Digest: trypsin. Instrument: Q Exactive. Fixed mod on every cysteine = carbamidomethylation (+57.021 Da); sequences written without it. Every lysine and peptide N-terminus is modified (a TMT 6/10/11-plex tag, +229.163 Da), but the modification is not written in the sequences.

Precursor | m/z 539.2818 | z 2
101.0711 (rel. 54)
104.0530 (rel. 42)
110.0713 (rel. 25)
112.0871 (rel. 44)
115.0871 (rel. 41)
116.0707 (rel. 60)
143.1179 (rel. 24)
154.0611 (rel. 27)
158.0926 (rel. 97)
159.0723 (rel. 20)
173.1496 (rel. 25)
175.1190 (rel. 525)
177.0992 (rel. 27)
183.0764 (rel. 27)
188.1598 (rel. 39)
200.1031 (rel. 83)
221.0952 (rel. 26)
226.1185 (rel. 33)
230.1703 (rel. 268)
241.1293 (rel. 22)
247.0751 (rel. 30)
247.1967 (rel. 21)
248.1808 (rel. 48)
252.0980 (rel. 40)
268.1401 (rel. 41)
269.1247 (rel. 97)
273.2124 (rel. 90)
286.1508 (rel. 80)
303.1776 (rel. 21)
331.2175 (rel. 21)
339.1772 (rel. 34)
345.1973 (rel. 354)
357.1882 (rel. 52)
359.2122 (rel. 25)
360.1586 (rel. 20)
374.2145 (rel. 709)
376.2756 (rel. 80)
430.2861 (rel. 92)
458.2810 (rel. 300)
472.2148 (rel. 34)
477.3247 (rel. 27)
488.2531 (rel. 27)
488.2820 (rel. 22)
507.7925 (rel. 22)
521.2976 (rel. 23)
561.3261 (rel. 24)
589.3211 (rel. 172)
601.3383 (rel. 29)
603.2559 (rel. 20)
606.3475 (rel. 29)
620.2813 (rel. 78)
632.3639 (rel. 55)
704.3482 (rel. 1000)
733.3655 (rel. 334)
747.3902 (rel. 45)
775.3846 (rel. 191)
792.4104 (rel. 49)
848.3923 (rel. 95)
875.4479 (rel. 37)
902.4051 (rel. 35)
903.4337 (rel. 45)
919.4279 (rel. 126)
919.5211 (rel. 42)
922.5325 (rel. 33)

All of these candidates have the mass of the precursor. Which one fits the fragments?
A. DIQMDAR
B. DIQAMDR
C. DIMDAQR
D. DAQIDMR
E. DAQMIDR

Choice C, DIMDAQR.

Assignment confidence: 99%
Explained peaks: 101.0711: imm. Q, 104.0530: imm. M, 112.0871: imm. R-NH3, 158.0926: y1-NH3, 175.1190: y1, 200.1031: internal AQ, 230.1703: whole tag, 247.0751: internal MD, 286.1508: y2-NH3, 303.1776: y2, 345.1973: b1, 357.1882: y3-NH3, 360.1586: internal IMD, 374.2145: y3, 430.2861: a2, 458.2810: b2, 472.2148: y4-NH3, 561.3261: a3, 589.3211: b3, 603.2559: y5-NH3, 620.2813: y5, 704.3482: b4, 733.3655: y6, 747.3902: a5, 775.3846: b5